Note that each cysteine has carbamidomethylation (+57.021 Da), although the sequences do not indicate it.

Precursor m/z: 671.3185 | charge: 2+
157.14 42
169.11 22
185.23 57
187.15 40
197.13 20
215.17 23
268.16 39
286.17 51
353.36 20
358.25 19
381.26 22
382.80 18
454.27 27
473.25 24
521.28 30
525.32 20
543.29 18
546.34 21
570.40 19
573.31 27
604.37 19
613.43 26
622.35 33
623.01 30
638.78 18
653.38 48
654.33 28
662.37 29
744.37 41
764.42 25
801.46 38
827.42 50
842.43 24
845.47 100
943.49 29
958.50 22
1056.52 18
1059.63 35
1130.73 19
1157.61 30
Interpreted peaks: 546.34 is y4 | 842.43 is y6 | 943.49 is y7 | 1056.52 is y8 | 1157.61 is y9 | 185.23 is b2 | 286.17 is b3 | 744.37 is y6-H3PO4 | 845.47 is y7-H3PO4 | 958.50 is y8-H3PO4 | 1059.63 is y9-H3PO4 | 570.40 is y9-H2O++ | 1130.73 is y10-H3PO4 | 268.16 is b3-H2O | 381.26 is b4-H2O | 827.42 is b8-H3PO4 | 157.14 is a2 | 622.35 is precursor-H3PO4++ | 662.37 is precursor-H2O++
Putative IDs:
  IATLTS[Phospho]EEREL: very high, 99%
Chemical formula: C53H93N14O24P
Calculated mass: 1340.6225 Da
Share of listed intensity explained: 56%
Bond coverage: 5 of 10
Protein's organism: Homo sapiens
Observed mass: 1340.622 Da

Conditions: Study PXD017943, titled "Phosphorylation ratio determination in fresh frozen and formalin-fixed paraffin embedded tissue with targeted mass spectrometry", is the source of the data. Origin (species): Homo sapiens. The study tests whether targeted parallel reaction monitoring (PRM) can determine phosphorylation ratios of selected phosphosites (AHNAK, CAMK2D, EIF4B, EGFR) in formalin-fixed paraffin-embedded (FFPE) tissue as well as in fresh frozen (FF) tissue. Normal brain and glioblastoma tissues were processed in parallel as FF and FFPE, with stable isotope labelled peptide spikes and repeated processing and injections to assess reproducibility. The sample: material: fresh frozen brain tissue; clinical group: glioblastoma multiforme. Acquisition was done on Orbitrap Fusion Lumos. MS2 resolution: low (0.5 m/z tolerance).